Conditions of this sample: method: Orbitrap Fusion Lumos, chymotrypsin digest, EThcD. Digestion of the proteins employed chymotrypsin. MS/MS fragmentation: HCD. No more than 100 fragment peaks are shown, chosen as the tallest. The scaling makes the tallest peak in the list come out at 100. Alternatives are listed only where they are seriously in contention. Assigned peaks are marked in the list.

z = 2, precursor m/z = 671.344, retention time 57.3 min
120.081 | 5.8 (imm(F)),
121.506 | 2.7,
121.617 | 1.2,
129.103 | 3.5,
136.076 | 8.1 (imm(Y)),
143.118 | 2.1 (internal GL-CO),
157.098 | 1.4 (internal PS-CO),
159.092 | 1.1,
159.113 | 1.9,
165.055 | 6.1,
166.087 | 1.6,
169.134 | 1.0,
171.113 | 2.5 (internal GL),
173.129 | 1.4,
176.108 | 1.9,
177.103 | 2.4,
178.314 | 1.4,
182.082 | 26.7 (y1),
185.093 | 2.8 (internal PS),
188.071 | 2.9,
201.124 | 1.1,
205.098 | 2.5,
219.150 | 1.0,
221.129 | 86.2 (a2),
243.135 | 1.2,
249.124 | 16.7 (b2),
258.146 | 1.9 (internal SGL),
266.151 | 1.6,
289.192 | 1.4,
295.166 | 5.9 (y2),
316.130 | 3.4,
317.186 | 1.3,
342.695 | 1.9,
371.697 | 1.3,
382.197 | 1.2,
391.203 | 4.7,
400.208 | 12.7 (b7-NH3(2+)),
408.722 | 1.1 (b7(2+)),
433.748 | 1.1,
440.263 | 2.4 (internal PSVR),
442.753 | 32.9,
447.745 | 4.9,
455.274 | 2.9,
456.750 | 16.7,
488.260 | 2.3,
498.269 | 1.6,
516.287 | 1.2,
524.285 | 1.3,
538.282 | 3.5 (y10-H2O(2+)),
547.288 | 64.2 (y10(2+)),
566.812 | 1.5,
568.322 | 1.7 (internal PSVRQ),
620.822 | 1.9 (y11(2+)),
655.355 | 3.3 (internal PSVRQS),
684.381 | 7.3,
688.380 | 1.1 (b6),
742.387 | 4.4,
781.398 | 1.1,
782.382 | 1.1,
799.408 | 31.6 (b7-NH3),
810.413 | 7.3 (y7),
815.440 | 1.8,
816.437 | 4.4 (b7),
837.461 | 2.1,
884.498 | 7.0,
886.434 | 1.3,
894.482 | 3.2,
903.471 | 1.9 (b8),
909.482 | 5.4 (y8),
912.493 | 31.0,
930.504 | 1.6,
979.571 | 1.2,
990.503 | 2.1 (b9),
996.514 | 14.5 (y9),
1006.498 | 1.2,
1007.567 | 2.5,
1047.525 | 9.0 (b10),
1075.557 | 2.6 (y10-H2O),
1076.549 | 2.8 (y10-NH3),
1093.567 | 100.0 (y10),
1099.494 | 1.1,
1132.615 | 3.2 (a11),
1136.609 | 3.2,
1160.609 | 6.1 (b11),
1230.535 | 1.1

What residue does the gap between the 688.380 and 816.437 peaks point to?
The residue mass of glutamine (Q) is 128.059, which matches the gap of 128.057.

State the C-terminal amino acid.
Tyrosine (Y)

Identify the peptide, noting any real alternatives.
{"TFPSVRQSSGLY": "99%"}

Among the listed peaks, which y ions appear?
y1, y2, y7, y8, y9, y10 and y11.